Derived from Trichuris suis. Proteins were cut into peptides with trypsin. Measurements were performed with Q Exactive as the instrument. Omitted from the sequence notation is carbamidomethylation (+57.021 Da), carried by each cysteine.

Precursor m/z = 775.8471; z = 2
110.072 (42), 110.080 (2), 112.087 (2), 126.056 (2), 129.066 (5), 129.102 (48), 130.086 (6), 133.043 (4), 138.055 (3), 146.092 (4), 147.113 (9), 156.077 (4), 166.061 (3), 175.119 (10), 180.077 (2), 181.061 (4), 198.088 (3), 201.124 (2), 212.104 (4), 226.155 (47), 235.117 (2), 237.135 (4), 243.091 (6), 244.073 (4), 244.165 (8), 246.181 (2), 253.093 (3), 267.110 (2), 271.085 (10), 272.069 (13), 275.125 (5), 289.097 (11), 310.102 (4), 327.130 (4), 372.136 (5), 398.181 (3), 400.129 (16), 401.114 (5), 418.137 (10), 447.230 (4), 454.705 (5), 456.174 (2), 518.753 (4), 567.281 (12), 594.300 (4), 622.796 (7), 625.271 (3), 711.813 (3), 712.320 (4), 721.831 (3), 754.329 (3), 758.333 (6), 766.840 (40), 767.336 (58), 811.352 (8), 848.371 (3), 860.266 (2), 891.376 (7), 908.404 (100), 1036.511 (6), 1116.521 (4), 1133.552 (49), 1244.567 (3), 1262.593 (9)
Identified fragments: 175.12 [y1], 447.23 [y4], 594.30 [y5], 754.33 [y6], 811.35 [y7], 908.40 [y8], 454.71 [y8^2], 518.75 [y9^2], 1133.55 [y10], 567.28 [y10^2], 1262.59 [y11], 711.81 [y12^2], 289.10 [b2], 418.14 [b3], 891.38 [y8-NH3], 1116.52 [y10-NH3], 622.80 [y11-H2O^2], 271.09 [b2-H2O], 272.07 [b2-NH3], 400.13 [b3-H2O], 401.11 [b3-NH3], 625.27 [b5-H2O], 766.84 [precursor-H2O^2], 767.34 [precursor-NH3^2], 226.16 [int PK], 112.09 [Imm-R-NH3], 133.04 [Imm-C(cam)], 712.32 [y12^2 13C]
Candidates:
  QCEPKPGCFGTNR	0.99
Formula: C63H99N21O21S2
Theoretical neutral mass: 1549.6766 Da
Error: +2.0 ppm
Share of listed intensity explained: 67%
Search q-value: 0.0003
Precursor neutral mass: 1549.680 Da
Stretches of unproven order: G10-N12